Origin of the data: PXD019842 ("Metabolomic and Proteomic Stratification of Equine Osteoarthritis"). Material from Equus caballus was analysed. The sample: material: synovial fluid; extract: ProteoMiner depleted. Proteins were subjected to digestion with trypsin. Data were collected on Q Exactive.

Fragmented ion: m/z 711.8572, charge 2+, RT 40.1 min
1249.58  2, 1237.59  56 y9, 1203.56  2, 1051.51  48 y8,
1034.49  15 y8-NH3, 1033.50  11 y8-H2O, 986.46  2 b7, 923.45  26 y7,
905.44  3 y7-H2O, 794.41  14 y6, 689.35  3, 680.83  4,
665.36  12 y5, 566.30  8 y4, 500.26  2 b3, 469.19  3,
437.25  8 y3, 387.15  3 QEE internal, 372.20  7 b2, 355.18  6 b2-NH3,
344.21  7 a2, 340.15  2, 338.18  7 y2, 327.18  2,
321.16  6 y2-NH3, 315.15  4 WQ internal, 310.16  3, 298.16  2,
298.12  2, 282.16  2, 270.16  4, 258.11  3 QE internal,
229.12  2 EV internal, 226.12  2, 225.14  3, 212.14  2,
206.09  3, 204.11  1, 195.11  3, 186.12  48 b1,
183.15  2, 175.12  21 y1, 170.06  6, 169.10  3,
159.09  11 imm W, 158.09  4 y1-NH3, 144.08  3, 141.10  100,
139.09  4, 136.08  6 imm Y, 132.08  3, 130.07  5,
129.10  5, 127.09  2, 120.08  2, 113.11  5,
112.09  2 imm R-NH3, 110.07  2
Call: [Carbamidomethyl]-KWQEEVEVYR (prob. 0.90)
Molecular formula: C64H95N17O20
Calculated monoisotopic mass: 1421.6939 Da
Mass error: +4.2 ppm
Cleavages seen: 9 of 9
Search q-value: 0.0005
From protein: Apolipoprotein A-I (APOA1, A0A9L0RR06)
Neutral mass: 1421.700 Da
Residues the ladder does not order: none